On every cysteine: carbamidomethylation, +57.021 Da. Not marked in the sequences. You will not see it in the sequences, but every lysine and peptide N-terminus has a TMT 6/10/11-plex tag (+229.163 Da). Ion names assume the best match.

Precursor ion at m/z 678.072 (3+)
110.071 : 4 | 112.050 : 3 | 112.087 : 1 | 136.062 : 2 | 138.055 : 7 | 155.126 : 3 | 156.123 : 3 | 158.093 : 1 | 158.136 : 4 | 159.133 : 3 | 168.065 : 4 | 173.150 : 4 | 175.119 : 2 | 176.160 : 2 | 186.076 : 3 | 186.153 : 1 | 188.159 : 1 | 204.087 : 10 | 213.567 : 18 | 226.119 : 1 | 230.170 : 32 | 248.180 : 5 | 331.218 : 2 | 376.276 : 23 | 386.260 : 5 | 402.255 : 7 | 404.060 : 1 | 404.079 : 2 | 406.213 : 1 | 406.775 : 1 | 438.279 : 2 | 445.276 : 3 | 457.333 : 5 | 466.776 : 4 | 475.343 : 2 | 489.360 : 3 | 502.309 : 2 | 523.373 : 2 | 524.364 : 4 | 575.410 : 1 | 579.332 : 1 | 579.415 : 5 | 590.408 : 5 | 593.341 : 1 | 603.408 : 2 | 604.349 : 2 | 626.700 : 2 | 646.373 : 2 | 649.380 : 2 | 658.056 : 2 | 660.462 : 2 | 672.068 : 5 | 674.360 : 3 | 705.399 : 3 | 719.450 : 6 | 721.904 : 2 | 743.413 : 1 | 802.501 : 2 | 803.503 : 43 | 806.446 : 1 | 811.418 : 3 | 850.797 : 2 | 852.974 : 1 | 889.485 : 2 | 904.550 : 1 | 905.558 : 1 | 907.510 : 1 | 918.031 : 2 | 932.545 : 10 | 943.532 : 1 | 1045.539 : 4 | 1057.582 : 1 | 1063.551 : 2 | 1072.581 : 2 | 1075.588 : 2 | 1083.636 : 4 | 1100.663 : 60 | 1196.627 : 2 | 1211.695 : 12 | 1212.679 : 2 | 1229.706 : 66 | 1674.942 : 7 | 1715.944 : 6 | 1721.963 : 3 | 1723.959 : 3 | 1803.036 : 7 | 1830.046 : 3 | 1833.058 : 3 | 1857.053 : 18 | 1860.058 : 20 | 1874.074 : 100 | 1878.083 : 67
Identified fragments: {"1229.706": "y8", "1100.663": "y7", "803.503": "b3", "230.170": "whole tag", "376.276": "y1", "1211.695": "y8-H2O", "932.545": "b4", "402.255": "b3++", "719.450": "y4", "672.068": "p-H2O+++", "590.408": "y3", "1083.636": "y7-NH3", "466.776": "b4++", "489.360": "y2", "331.218": "b1", "1212.679": "y8-NH3", "438.279": "y5++", "502.309": "y6++", "721.904": "b8++", "579.332": "b6++", "905.558": "a4 M+1", "112.087": "imm. R-NH3", "904.550": "a4"}
Potential peptides:
  TKDEPQRETLK 0.99
Modified residues: only the fixed ones; Calculated mass: 2031.1933 Da; Cleavages seen: 9 of 10; Protein match: CD9 antigen (CD9, P21926); Protein positions: 134-144; Protein's organism: Homo sapiens; Precursor neutral mass: 2031.194 Da

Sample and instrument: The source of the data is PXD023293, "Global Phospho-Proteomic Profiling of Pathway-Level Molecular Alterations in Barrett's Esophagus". The sample material stems from Homo sapiens. Experimental condition: material: esophageal biopsy; multiplexed: Barrett's esophagus, paired adjacent normal and non-Barrett's control biopsies. Digestion of the proteins employed trypsin. Instrument of acquisition: Q Exactive HF-X. Fragments with a clear isotope pattern were recalculated as singly charged ions.